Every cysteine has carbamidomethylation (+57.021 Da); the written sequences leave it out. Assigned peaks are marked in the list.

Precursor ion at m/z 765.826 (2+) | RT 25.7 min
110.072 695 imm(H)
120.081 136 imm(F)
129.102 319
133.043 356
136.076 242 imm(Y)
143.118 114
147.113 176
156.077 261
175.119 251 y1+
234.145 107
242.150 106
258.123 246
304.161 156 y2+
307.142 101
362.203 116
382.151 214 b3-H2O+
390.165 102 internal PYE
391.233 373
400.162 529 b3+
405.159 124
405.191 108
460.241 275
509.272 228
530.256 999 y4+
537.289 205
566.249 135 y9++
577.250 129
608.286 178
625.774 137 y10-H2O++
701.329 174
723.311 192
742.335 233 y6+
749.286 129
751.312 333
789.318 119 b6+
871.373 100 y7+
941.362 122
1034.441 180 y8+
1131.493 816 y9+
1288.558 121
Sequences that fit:
1. FDHPYEPDPEER | 99%
Modifications: none
Calculated monoisotopic mass: 1529.6423 Da
Explained intensity: 52%
Bond coverage: 7 of 11
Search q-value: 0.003
Order not fixed by the main ion series: F1-H3, P7-D8, P9-E10

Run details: organism=Actinia fragacea. The sample: extract: SDT buffer protein extract, trypsin digest. Protease for the digest: trypsin. Which instrument and fragmentation? Q Exactive HF and HCD.